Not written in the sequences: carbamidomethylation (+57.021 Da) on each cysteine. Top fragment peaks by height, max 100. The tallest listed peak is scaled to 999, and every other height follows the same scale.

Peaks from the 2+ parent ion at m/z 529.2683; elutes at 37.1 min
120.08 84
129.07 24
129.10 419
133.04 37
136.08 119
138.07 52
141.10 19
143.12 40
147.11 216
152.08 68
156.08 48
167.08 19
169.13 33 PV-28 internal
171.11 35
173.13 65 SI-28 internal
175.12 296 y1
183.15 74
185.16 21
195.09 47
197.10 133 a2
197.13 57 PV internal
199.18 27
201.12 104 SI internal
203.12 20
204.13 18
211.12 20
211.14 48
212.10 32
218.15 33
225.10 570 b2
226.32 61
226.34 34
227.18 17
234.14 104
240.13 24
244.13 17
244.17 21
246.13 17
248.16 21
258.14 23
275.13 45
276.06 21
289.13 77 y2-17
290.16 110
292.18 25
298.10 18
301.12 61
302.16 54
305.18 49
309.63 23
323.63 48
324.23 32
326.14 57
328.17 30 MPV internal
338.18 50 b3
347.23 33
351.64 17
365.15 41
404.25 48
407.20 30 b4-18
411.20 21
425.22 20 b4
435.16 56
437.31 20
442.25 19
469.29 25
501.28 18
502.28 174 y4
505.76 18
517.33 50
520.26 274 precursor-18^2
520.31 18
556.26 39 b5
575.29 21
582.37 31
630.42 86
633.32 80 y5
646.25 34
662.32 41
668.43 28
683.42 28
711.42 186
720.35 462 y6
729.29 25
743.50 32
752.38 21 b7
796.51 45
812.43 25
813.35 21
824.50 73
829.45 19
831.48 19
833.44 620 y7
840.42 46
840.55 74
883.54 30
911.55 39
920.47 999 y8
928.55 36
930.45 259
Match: HSISMPVMR, 0.99
Calculated monoisotopic mass: 1056.5209 Da; Error: +1.1 ppm; Explained intensity: 51%; Bonds covered: 7 of 8; Protein's organism: Rattus norvegicus; Observed mass: 1056.522 Da; Order not fixed by the main ion series: P6-V7

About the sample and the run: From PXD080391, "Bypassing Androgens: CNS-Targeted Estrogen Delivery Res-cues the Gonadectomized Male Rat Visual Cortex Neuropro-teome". Species: Rattus norvegicus. Recorded for this sample: strain: Brown Norway; material: visual cortex. The digestion used trypsin. Measured on Orbitrap Exploris 480.